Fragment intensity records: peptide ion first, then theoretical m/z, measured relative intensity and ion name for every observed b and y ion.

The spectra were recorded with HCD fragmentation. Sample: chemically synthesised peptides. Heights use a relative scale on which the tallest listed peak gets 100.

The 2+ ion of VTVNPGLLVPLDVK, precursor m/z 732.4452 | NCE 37
147.113	7 y1
201.123	27 b2
246.181	18 y2
300.192	1 b3
361.208	10 y3
414.235	4 b4
474.292	2 y4
525.832	6 y10++
571.345	100 y5
670.413	18 y6
783.497	11 y7
896.582	4 y8
953.603	8 y9
1050.656	19 y10
1164.699	2 y11

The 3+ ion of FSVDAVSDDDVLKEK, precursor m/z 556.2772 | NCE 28
147.113	5 y1
235.108	43 b2
276.155	7 y2
308.705	2 y5++
334.176	2 b3
366.219	3 y6++
404.250	8 y3
423.732	5 y7++
449.203	4 b4
481.245	4 y8++
517.334	11 y4
520.240	4 b5
524.761	29 y9++
574.296	29 y10++
609.814	37 y11++
616.403	5 y5
619.309	2 b6
667.328	87 y12++
716.862	100 y13++
731.430	6 y6
760.378	79 y14++
846.457	8 y7
961.484	10 y8
1048.516	49 y9
1051.422	1 b10
1147.584	7 y10
1218.621	3 y11
1333.648	4 y12

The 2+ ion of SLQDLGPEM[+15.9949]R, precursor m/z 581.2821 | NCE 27
175.119	4 y1
201.123	20 b2
303.139	5 y5++
322.154	4 y2
329.182	10 b3
359.681	5 y6++
444.209	23 b4
451.197	1 y3
481.224	20 y8++
537.766	2 y9++
548.250	34 y4
557.293	8 b5
605.271	100 y5
614.314	4 b6
718.355	26 y6
833.382	41 y7
961.441	21 y8

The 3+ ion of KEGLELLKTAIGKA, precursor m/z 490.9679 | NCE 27
218.150	25 y2
275.171	33 y3
344.721	25 y7++
388.255	17 y4
457.805	17 y9++
459.293	25 y5
506.806	17 b9++
542.324	25 b10++
557.293	33 b5
560.340	67 y6
598.866	25 b11++
607.379	67 y12++
627.377	33 b12++
670.377	42 b6
671.901	100 y13++
688.435	33 y7
691.424	17 b13++
783.461	67 b7
801.519	8 y8

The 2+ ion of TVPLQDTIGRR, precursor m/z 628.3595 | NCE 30
175.119	7 y1
201.123	5 b2
301.690	4 y5++
423.233	2 y7++
528.301	100 y9++
577.836	2 y10++
602.373	14 y5
654.346	2 b6
717.400	2 y6
845.459	2 y7
1055.596	7 y9
1081.600	3 b10

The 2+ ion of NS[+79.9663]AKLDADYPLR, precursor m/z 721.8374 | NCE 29
175.119	15 y1
385.256	25 y3
545.798	26 y9++
548.319	100 y4
581.317	29 y10++
663.346	16 y5
734.383	26 y6
849.410	77 y7
962.494	99 y8
1090.589	29 y9

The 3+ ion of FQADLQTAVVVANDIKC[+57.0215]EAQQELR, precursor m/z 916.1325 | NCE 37
175.119	15 y1
276.134	100 b2
288.203	20 y2
337.185	2 y5++
347.171	17 b3
417.246	6 y3
462.198	16 b4
545.304	10 y4
575.282	4 b5
581.288	8 y9++
637.830	4 y10++
673.363	8 y5
695.343	2 y11++
703.341	1 b6
744.400	22 y6
752.365	4 y12++
787.883	8 y13++
837.417	8 y14++
873.442	13 y7
875.426	2 b8
886.952	6 y15++
936.486	5 y16++
937.477	1 b17++
972.004	4 y17++
1022.528	6 y18++
1033.473	39 y8
1086.557	2 y19++
1161.568	28 y9
1236.132	2 y22++
1274.652	19 y10
1389.679	9 y11
1503.722	17 y12
1574.759	33 y13
1673.828	25 y14
1772.896	14 y15
1871.964	4 y16
1943.001	3 y17

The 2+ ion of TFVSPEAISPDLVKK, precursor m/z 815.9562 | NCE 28
147.113	6 y1
249.123	90 b2
275.208	11 y2
348.192	33 b3
374.276	4 y3
435.224	24 b4
487.360	7 y4
598.848	67 y11++
602.387	1 y5
642.364	51 y12++
661.319	2 b6
691.898	19 y13++
699.440	23 y6
732.356	5 b7
765.432	2 y14++
786.472	41 y7
845.440	6 b8
899.556	22 y8
932.472	2 b9
970.593	19 y9
1099.636	9 y10
1196.688	100 y11
1283.721	42 y12
1356.705	1 b13
1382.789	15 y13

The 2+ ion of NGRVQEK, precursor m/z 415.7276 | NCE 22
147.113	49 y1
172.072	2 b2
276.155	19 y2
278.154	3 b5++
328.173	9 b3
342.675	7 b6++
358.706	10 y6++
404.214	2 y3
427.241	10 b4
503.282	8 y4
555.300	52 b5
684.342	100 b6
716.405	6 y6

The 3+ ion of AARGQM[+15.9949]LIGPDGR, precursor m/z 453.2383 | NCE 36
175.119	9 y1
222.614	9 y4++
232.140	77 y2
242.635	5 b5++
251.124	2 y5++
299.183	3 b3
316.153	15 b6++
347.167	15 y3
356.204	2 b4
444.220	15 y4
484.263	28 b5
501.242	100 y5
614.326	30 y6
631.298	44 b6
727.410	7 y7
744.382	20 b7

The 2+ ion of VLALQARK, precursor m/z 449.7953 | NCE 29
147.113	2 y1
213.160	35 b2
284.197	13 b3
303.214	1 y2
308.200	7 y5++
343.719	20 y6++
374.251	7 y3
400.261	25 y7++
502.310	22 y4
615.394	25 y5
686.431	100 y6
799.515	15 y7

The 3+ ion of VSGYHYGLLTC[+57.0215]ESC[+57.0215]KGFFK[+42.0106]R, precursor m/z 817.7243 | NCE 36
175.119	33 y1
187.108	7 b2
492.293	9 y3
544.251	10 b5
639.361	17 y4
680.810	9 y10++
696.383	100 y5
707.315	17 b6
731.334	10 y11++
764.336	9 b7
824.478	43 y6
872.929	6 y14++
877.420	18 b8
954.461	7 y15++
984.508	31 y7
990.504	8 b9
1071.540	43 y8
1200.583	23 y9
1360.614	21 y10
1461.661	20 y11